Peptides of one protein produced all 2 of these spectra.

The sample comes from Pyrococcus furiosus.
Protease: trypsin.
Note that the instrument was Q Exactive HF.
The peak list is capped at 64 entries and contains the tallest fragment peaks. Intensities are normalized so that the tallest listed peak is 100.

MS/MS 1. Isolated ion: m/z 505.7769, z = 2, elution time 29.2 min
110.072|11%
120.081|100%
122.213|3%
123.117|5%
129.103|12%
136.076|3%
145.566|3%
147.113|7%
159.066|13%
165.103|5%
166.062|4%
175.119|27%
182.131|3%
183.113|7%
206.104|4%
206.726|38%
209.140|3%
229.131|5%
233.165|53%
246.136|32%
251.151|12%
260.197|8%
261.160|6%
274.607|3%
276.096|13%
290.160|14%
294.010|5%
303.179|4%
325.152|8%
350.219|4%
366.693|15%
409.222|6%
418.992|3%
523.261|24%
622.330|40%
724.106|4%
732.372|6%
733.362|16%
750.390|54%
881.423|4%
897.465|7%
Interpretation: LFQVNYAR (99%)
Assigned peaks: 175.119 is y1 | 409.222 is y3 | 523.261 is y4 | 622.330 is y5 | 750.390 is y6 | 897.465 is y7 | 261.160 is b2 | 229.131 is y2-NH3 | 733.362 is y6-NH3 | 233.165 is a2 | 120.081 is imm(F) | 136.076 is imm(Y)

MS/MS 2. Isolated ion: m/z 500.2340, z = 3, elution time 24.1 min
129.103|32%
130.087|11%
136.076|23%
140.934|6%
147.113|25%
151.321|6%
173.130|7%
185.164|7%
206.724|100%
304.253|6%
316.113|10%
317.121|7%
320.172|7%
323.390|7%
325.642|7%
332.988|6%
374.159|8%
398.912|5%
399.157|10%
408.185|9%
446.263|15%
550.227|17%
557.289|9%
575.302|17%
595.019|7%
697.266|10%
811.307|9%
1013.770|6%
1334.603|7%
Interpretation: YRDDM(ox)NLEDAIK (99%)
Assigned peaks: 147.113 is y1 | 446.263 is y4 | 575.302 is y5 | 320.172 is b2 | 550.227 is b4 | 697.266 is b5 | 811.307 is b6 | 129.103 is y1-H2O | 130.087 is y1-NH3 | 557.289 is y5-H2O | 316.113 is internal EDA | 136.076 is imm(Y)

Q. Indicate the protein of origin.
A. Proteasome subunit alpha (psmA, Q8U0L6).

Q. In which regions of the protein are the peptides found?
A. LFQVNYAR (23-30), YRDDMNLEDAIK (181-192).

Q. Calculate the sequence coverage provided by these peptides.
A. Coverage 8% (20/260 residues).